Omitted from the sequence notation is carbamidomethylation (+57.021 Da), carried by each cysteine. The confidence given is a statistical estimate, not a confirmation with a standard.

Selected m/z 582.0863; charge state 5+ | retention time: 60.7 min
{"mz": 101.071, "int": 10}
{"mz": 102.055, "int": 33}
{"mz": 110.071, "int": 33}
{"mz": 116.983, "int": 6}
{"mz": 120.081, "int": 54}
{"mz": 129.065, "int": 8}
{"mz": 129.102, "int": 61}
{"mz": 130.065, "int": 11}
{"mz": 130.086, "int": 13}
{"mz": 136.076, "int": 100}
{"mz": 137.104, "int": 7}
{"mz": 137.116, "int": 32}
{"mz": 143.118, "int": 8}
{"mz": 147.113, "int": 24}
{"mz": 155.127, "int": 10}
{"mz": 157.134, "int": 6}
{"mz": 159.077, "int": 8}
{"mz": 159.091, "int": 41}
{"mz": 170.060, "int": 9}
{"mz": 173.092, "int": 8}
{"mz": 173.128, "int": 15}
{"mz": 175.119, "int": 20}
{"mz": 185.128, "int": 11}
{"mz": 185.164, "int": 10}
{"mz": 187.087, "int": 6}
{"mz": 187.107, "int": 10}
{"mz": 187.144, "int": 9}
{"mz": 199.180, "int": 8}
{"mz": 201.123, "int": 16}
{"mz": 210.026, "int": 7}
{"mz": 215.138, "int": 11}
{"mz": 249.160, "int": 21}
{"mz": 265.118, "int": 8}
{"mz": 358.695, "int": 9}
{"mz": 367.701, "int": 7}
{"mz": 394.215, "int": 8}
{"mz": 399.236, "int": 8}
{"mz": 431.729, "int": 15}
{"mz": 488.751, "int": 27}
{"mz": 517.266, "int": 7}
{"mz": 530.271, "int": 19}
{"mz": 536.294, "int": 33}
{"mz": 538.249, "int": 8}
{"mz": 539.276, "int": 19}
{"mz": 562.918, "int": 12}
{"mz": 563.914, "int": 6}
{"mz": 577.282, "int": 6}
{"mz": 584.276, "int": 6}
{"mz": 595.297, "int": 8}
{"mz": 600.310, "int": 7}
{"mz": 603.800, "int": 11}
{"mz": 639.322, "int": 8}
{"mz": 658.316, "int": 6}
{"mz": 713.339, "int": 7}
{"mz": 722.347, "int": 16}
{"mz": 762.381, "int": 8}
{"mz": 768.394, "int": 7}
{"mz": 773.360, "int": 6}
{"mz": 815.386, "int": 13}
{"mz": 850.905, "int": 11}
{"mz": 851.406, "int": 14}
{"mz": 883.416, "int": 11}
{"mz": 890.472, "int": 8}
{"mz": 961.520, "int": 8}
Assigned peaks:
y1 +K 147.11
y6 762.38
y7 +K 890.47
y8 +A 961.52
y10^2+ +TH 600.31
y12^2+ +ED 722.35
y13^2+ +W 815.39
y14^2+ +A 850.91
b3 +RIE 399.24
b4 +H 536.29
b6^2+ +PT 367.70
b8^2+ +AG 431.73
b9^2+ +N 488.75
b10^2+ +T 539.28
b11^2+ +E 603.80
b12^2+ +A 639.32
y1-H2O 129.10
y1-NH3 130.09
y12-H2O^2+ 713.34
b6-H2O^2+ 358.70
b7-H2O^2+ 394.22
b10-H2O^2+ 530.27
imm. Q 101.07
imm. E 102.06
imm. H 110.07
imm. W 159.09
y14^2+ isotope 851.41
Candidate peptides:
#1 RIEHPTAGNTEAWEDTHAKWEQATK, 99%
Mods: none
Bond coverage: 14 of 24
Taxon: Homo sapiens
Measured neutral mass: 2905.395 Da
Order not shown by the fragments: R1-E3, P5-T6, A7-G8, E14-D15, T16-H17, W20-T24

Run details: organism=Homo sapiens. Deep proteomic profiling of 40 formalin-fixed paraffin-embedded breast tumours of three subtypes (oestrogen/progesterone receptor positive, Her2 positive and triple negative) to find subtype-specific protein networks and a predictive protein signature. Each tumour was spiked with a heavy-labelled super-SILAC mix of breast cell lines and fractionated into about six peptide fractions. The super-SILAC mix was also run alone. The sample: material: breast tumour tissue (FFPE) spiked with super-SILAC mix. The protease used was trypsin. The method of fragmentation was HCD.